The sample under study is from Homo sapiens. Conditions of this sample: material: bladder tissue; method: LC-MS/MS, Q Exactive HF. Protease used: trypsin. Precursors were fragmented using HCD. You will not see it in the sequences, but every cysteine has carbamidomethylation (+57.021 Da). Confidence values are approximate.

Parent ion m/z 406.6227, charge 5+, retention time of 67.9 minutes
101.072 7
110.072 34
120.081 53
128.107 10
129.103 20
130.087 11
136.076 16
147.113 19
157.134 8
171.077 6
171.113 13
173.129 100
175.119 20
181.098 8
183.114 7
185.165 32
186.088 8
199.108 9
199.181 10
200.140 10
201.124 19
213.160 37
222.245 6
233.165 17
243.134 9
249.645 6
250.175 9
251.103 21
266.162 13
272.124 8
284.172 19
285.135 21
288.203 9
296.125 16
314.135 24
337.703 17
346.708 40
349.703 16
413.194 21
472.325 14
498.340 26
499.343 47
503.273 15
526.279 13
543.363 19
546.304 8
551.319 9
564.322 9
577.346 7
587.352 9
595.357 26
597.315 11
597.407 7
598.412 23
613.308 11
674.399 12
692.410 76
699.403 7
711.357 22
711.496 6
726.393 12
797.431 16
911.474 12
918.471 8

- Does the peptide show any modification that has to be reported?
  No.

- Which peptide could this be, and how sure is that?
    SIFHQLANLPTDPPTIHK (confident, 99%)

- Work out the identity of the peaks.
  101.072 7 imm(Q)
110.072 34 imm(H)
120.081 53 imm(F)
128.107 10 none
129.103 20 y1-H2O
130.087 11 y1-NH3
136.076 16 none
147.113 19 y1
157.134 8 none
171.077 6 none
171.113 13 int. PT-CO
173.129 100 a2
175.119 20 none
181.098 8 int. PT-H2O
183.114 7 b2-H2O
185.165 32 none
186.088 8 int. AN
199.108 9 int. PT
199.181 10 none
200.140 10 none
201.124 19 b2
213.160 37 none
222.245 6 none
233.165 17 none
243.134 9 none
249.645 6 none
250.175 9 none
251.103 21 none
266.162 13 y2-H2O
272.124 8 none
284.172 19 y2
285.135 21 int. FH
288.203 9 none
296.125 16 int. PTD-H2O
314.135 24 int. PTD
337.703 17 y6-H2O²⁺
346.708 40 y6²⁺
349.703 16 none
413.194 21 int. FHQ
472.325 14 none
498.340 26 none
499.343 47 none
503.273 15 y9²⁺
526.279 13 int. IFHQ
543.363 19 none
546.304 8 int. PPTIH
551.319 9 none
564.322 9 none
577.346 7 y5-H2O
587.352 9 none
595.357 26 y5
597.315 11 none
597.407 7 none
598.412 23 none
613.308 11 b5
674.399 12 y6-H2O
692.410 76 y6
699.403 7 none
711.357 22 none
711.496 6 none
726.393 12 b6
797.431 16 b7
911.474 12 b8
918.471 8 none

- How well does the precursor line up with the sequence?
  The theoretical m/z is 406.6231, which gives an error of -1.1 ppm.